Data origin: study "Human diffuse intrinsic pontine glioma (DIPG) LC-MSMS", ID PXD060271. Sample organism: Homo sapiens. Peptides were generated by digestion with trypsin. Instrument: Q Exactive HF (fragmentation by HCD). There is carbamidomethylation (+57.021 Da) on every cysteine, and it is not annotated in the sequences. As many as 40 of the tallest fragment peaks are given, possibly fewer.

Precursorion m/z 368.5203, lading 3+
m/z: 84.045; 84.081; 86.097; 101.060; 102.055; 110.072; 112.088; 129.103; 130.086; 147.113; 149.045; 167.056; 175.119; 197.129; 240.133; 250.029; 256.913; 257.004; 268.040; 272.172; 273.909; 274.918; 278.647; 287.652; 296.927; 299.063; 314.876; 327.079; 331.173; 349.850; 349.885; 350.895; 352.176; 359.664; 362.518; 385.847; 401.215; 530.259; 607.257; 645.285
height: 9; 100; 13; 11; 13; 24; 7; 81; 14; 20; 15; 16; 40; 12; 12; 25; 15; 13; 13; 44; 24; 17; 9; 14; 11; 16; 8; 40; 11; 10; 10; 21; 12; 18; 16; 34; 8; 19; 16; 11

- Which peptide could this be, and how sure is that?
  RSSKDEEPR (confident, 99%)

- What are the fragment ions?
  84.081 -> imm. K-NH3 | 272.172 -> y2 | 175.119 -> y1 | 530.259 -> y4 | 362.518 -> precursor-H2O^3 | 287.652 -> b5^2 | 102.055 -> imm. E | 352.176 -> b6^2 | 645.285 -> y5 | 331.173 -> b3 | 84.045 -> imm. E-H2O | 278.647 -> b5-H2O^2 | 401.215 -> y3 | 112.088 -> imm. R-NH3

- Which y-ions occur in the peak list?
  y1, y2, y3, y4 and y5.

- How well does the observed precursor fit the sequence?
  Referenced to the computed m/z of 368.5195, the error is +2.1 ppm.